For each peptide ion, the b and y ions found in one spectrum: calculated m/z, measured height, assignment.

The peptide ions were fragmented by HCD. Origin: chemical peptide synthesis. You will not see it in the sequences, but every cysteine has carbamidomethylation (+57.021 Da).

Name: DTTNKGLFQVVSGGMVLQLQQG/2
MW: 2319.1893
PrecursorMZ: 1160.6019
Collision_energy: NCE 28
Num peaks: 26
204.10 14 y2
332.16 20 y3
445.24 14 y4
560.27 4 b5
573.30 16 y5
602.32 3 b11++
617.29 4 b6
686.38 18 y6
702.86 6 b14++
730.37 16 b7
768.38 9 b15++
785.45 5 y7
817.91 7 b16++
874.46 3 b17++
877.44 10 b8
938.49 8 b18++
995.03 13 b19++
1005.50 10 b9
1030.54 10 y10
1059.06 10 b20++
1104.57 100 b10
1117.57 13 y11
1123.09 10 b21++
1203.64 23 b11
1216.64 7 y12
1290.67 7 b12

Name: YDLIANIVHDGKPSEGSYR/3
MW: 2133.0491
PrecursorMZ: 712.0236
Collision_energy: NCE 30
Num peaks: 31
175.12 7 y1
279.10 57 b2
392.18 59 b3
398.19 16 y7++
462.23 2 y8++
482.24 7 y4
490.74 2 y9++
505.27 6 b4
548.26 3 y10++
576.30 3 b5
611.28 3 y5
616.79 24 y11++
666.32 19 y12++
670.35 1 b12++
690.35 3 b6
698.31 5 y6
722.86 9 y13++
779.88 25 y14++
795.36 42 y7
803.43 2 b7
815.40 100 y15++
871.94 44 y16++
923.46 4 y8
928.49 25 y17++
980.48 11 b18++
980.48 11 y9
986.00 16 y18++
1095.51 9 y10
1154.58 2 b10
1232.57 9 y11
1331.63 4 y12

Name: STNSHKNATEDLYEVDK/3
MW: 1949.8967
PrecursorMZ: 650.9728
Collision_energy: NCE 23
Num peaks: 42
147.11 27 y1
189.09 41 b2
262.14 36 y2
303.13 5 b3
327.16 3 y5++
328.16 3 b6++
361.21 28 y3
385.18 15 b7++
390.16 8 b4
420.70 44 b8++
441.22 4 y7++
471.23 70 b9++
490.25 27 y4
505.74 4 y8++
535.75 68 b10++
556.26 10 y9++
591.78 3 y10++
593.26 93 b11++
648.80 4 y11++
649.80 64 b12++
653.31 100 y5
655.32 16 b6
712.85 22 y12++
731.33 20 b13++
766.40 43 y6
769.36 6 b7
781.38 40 y13++
795.86 34 b14++
824.89 38 y14++
845.39 11 b15++
881.43 80 y7
881.92 75 y15++
902.90 28 b16++
932.44 5 y16++
941.44 8 b9
1010.47 61 y8
1070.49 3 b10
1111.52 25 y9
1182.55 6 y10
1185.51 4 b11
1296.60 5 y11
1298.60 4 b12

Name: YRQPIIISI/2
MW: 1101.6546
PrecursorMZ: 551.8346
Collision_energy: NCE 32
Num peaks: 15
132.10 21 y1
219.13 65 y2
273.15 4 b4++
320.17 4 b2
329.69 9 b5++
332.22 4 y3
386.23 7 b6++
442.77 1 b7++
448.23 11 b3
486.29 2 b8++
545.28 1 b4
658.37 44 b5
771.45 100 b6
884.54 47 b7
971.57 10 b8